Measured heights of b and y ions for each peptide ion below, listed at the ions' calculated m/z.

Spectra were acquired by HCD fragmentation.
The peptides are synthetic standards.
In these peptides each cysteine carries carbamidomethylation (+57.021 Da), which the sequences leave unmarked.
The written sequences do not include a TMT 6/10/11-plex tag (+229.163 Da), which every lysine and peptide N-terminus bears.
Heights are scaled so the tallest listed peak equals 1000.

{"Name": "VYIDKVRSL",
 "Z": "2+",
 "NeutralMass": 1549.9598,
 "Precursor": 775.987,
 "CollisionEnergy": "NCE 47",
 "peaks": [[132.102, 20, "y1"], [219.134, 30, "y2"], [329.239, 1000, "b1"], [375.235, 130, "y3"], [416.284, 50, "y5++"], [474.303, 100, "y4"], [492.302, 580, "b2"], [539.339, 40, "b5++"], [605.386, 160, "b3"], [720.413, 430, "b4"], [831.561, 410, "y5"], [946.588, 80, "y6"], [1059.672, 50, "y7"], [1176.739, 30, "b6"], [1222.736, 110, "y8"]]}

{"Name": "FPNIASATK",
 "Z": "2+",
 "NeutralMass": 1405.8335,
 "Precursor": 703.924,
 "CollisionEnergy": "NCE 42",
 "peaks": [[376.276, 430, "y1"], [377.239, 1000, "b1"], [474.291, 40, "b2"], [477.323, 310, "y2"], [548.361, 200, "y3"], [588.334, 210, "b3"], [635.393, 320, "y4"], [701.418, 100, "b4"], [706.430, 290, "y5"], [772.456, 60, "b5"], [819.514, 80, "y6"], [859.488, 50, "b6"], [930.525, 20, "b7"], [933.557, 40, "y7"], [1030.609, 210, "y8"]]}

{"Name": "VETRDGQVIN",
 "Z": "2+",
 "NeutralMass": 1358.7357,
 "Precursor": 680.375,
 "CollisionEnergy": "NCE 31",
 "peaks": [[133.061, 130, "y1"], [246.145, 160, "y2"], [329.239, 150, "b1"], [415.732, 950, "b5++"], [444.243, 70, "b6++"], [458.281, 300, "b2"], [508.272, 210, "b7++"], [557.806, 560, "b8++"], [614.348, 1000, "b9++"], [715.430, 50, "b4"], [830.457, 160, "b5"], [902.469, 220, "y8"], [1031.512, 150, "y9"], [1114.605, 150, "b8"]]}